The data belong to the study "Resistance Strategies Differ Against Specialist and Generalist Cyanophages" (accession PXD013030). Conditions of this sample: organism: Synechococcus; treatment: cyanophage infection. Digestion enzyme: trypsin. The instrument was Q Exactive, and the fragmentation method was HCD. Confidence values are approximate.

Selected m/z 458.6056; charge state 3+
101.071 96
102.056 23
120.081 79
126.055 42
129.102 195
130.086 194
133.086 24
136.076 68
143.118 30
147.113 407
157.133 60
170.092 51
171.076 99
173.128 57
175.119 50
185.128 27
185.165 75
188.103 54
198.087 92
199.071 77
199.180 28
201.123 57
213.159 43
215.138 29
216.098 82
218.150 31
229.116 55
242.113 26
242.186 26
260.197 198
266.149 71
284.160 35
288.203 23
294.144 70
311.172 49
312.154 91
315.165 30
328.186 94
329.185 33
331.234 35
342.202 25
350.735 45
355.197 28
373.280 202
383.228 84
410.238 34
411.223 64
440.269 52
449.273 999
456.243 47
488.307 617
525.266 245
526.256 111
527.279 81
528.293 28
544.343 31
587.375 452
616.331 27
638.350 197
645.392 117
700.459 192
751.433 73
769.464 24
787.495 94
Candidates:
- [Carbamidomethyl]-TTLTAAITNVLAK	0.70
Observed mass: 1372.795 Da
Matched peaks: y1-H2O (129.10), y1-NH3 (130.09), y1 (147.11), y2-NH3 (201.12), y2 (218.15), b2-H2O (242.11), y3 (331.23), b3-H2O (355.20), b4-H2O (456.24), b5-H2O (527.28), y5 (544.34), b6 (616.33), y6 (645.39)